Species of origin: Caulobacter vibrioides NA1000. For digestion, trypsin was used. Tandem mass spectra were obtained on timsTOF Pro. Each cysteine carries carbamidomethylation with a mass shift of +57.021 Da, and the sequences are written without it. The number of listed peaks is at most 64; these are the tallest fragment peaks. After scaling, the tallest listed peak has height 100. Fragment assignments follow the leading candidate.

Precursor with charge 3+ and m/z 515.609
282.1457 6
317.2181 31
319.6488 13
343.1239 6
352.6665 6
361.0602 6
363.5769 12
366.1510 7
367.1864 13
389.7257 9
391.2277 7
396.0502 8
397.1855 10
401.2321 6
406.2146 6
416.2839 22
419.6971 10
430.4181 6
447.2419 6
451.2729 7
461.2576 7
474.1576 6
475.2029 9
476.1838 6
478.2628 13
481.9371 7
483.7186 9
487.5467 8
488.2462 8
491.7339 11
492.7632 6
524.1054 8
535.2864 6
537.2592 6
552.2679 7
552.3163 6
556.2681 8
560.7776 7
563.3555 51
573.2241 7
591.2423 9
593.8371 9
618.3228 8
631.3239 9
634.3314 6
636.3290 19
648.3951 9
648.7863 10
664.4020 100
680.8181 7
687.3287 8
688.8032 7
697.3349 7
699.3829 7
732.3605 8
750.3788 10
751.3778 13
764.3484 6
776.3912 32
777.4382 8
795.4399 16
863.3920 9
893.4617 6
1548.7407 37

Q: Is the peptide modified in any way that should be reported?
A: No, none.

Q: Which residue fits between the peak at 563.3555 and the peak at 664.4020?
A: They sit 101.0465 apart, and that matches threonine (T) (residue mass 101.0477).

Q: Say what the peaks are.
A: y3+ (317.2181), b3+ (391.2277), y4+ (416.2839), b4+ (478.2628), b9++ (491.7339), b5+ (535.2864), b10-H2O++ (556.2681), y5+ (563.3555), b6-H2O+ (618.3228), b6+ (636.3290), y6+ (664.4020), b7-H2O+ (732.3605), b7+ (750.3788), y7-H2O+ (777.4382), y7+ (795.4399), b8-H2O+ (863.3920)

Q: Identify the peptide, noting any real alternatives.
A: KYVSGTNMTFVGLK 99%

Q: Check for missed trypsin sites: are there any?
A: Cleavage did not occur after K1; the total is 1.

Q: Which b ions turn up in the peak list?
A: b3, b4, b5, b6, b7 and b9.